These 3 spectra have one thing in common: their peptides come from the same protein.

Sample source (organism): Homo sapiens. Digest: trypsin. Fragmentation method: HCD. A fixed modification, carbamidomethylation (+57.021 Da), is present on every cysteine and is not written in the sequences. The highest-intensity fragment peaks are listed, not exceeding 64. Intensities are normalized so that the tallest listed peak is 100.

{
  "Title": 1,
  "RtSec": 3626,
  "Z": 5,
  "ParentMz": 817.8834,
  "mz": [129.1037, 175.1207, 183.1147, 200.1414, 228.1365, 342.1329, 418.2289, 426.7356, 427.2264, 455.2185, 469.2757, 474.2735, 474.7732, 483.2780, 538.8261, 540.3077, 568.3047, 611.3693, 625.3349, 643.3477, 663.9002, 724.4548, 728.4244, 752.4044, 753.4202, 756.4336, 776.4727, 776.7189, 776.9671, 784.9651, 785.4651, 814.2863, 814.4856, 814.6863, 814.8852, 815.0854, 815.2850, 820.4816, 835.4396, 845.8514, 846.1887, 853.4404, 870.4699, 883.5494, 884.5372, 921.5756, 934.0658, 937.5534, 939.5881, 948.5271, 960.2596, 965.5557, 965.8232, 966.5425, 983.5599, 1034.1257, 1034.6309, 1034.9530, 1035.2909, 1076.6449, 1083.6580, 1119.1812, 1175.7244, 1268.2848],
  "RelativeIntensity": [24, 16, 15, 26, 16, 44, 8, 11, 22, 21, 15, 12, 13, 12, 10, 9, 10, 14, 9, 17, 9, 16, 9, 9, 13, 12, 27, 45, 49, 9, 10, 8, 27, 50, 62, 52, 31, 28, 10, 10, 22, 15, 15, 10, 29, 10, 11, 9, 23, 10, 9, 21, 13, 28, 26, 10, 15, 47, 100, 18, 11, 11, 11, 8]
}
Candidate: QVIDKGQTIPEDILGKIAVSIVKALEHLHSKLSVIHR - almost certain
Fragment assignments: 175.1207 -> y1, 200.1414 -> a2, 228.1365 -> b2, 342.1329 -> int(PED), 426.7356 -> b8-H2O++, 427.2264 -> b8-NH3++, 455.2185 -> int(IPED), 483.2780 -> b9-H2O++, 538.8261 -> y9++, 568.3047 -> int(PEDIL), 611.3693 -> y5, 663.9002 -> y11++, 724.4548 -> y6, 728.4244 -> y12++, 752.4044 -> b7-NH3, 784.9651 -> y13++, 785.4651 -> y13++ M+1, 814.2863 -> parent-H2O^5, 814.4856 -> parent-NH3^5, 814.6863 -> parent-NH3^5 M+1, 814.8852 -> parent-NH3^5 M+2, 815.0854 -> parent-NH3^5 M+3, 820.4816 -> y14++, 845.8514 -> y23+++, 846.1887 -> y23+++ M+1, 853.4404 -> b8-NH3, 870.4699 -> b8, 883.5494 -> y24+++, 884.5372 -> y15++, 921.5756 -> y8-H2O, 934.0658 -> y16++, 939.5881 -> y8, 965.5557 -> b9-H2O, 966.5425 -> b9-NH3, 983.5599 -> b9, 1034.1257 -> y18++, 1034.6309 -> y18++ M+1, 1034.9530 -> y28+++, 1035.2909 -> y28+++ M+1, 1076.6449 -> y9, 1083.6580 -> y19++, 1119.1812 -> y20++, 1175.7244 -> y21++, 1268.2848 -> y23++

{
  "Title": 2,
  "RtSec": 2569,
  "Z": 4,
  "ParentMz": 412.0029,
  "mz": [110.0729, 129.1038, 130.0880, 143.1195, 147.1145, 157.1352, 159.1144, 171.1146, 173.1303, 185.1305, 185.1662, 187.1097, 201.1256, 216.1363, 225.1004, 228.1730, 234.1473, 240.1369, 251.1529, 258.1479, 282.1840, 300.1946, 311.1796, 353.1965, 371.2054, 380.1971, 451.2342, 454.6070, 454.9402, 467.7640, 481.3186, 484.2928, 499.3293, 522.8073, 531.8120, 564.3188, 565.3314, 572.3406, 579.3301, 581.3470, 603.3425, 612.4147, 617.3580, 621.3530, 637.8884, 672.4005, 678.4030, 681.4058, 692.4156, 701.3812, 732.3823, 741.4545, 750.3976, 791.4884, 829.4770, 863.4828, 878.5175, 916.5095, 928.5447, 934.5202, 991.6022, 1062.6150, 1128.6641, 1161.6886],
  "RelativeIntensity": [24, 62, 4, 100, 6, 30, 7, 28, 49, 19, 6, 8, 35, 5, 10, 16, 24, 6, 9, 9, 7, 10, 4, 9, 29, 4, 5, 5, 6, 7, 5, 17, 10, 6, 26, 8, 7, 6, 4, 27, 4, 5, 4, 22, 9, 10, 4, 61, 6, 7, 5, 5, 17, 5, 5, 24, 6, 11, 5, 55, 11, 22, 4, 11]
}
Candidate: IAVSIVKALEHLHSK - almost certain
Fragment assignments: 110.0729 -> imm(H), 129.1038 -> y1-H2O, 130.0880 -> y1-NH3, 143.1195 -> int(AV-CO), 147.1145 -> y1, 157.1352 -> a2, 159.1144 -> int(VS-CO), 171.1146 -> int(AV), 173.1303 -> int(SI-CO), 185.1305 -> b2, 187.1097 -> int(VS), 201.1256 -> int(SI), 216.1363 -> y2-H2O, 225.1004 -> int(HS), 228.1730 -> int(VK), 234.1473 -> y2, 240.1369 -> int(AVS-H2O), 251.1529 -> int(HL), 258.1479 -> int(AVS), 282.1840 -> int(VSI-H2O), 300.1946 -> int(VSI), 311.1796 -> y5++, 353.1965 -> y3-H2O, 371.2054 -> y3, 380.1971 -> int(LEH), 451.2342 -> int(ALEH), 454.6070 -> y12+++, 454.9402 -> y12+++ M+1, 467.7640 -> y8++, 484.2928 -> y4, 522.8073 -> y9-H2O++, 531.8120 -> y9++, 572.3406 -> y10-H2O++, 581.3470 -> y10++, 603.3425 -> y5-H2O, 621.3530 -> y5, 637.8884 -> y11++, 672.4005 -> y12-H2O++, 681.4058 -> y12++, 732.3823 -> y6-H2O, 750.3976 -> y6, 863.4828 -> y7, 916.5095 -> y8-H2O, 934.5202 -> y8, 1062.6150 -> y9

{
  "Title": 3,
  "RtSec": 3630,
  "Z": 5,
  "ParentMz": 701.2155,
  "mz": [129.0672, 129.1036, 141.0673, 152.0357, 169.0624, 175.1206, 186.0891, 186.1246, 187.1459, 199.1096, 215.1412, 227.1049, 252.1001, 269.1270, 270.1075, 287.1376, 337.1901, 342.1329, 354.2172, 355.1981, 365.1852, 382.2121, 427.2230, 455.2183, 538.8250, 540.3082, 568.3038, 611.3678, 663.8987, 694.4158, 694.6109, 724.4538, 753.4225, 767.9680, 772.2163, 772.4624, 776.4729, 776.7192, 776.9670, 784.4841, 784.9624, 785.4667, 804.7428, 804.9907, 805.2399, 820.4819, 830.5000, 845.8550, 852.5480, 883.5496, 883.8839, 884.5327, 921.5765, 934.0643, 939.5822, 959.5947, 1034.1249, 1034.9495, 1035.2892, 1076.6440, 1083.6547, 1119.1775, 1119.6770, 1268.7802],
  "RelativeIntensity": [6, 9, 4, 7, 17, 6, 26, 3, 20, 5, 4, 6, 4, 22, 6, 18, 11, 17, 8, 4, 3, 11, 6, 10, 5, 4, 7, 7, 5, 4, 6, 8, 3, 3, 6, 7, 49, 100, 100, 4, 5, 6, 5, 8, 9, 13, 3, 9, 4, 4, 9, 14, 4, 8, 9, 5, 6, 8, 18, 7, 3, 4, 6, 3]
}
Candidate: GQTIPEDILGKIAVSIVKALEHLHSKLSVIHR - almost certain
Fragment assignments: 169.0624 -> b2-NH3, 175.1206 -> y1, 186.0891 -> b2, 269.1270 -> b3-H2O, 270.1075 -> b3-NH3, 287.1376 -> b3, 342.1329 -> int(PED), 354.2172 -> y6-NH3++, 382.2121 -> b4-H2O, 455.2183 -> int(IPED), 538.8250 -> y9++, 568.3038 -> b11-NH3++, 611.3678 -> y5, 663.8987 -> y11++, 724.4538 -> y6, 753.4225 -> b15-NH3++, 784.9624 -> y13++, 785.4667 -> y13++ M+1, 820.4819 -> y14++, 845.8550 -> y23+++, 852.5480 -> y7, 883.5496 -> y24+++, 883.8839 -> y24+++ M+1, 884.5327 -> y15++, 921.5765 -> y8-H2O, 934.0643 -> y16++, 939.5822 -> y8, 959.5947 -> y26+++, 1034.1249 -> y18++, 1034.9495 -> y28+++, 1035.2892 -> y28+++ M+1, 1076.6440 -> y9, 1083.6547 -> y19++, 1119.1775 -> y20++, 1119.6770 -> y20++ M+1

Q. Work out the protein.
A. Dual specificity mitogen-activated protein kinase kinase 6 (MAP2K6, P52564).

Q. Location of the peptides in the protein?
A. QVIDKGQTIPEDILGKIAVSIVKALEHLHSKLSVIHR (142-178), GQTIPEDILGKIAVSIVKALEHLHSKLSVIHR (147-178), IAVSIVKALEHLHSK (158-172).

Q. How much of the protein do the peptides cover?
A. Residues covered: 37; residues in the protein: 334; coverage: 11%.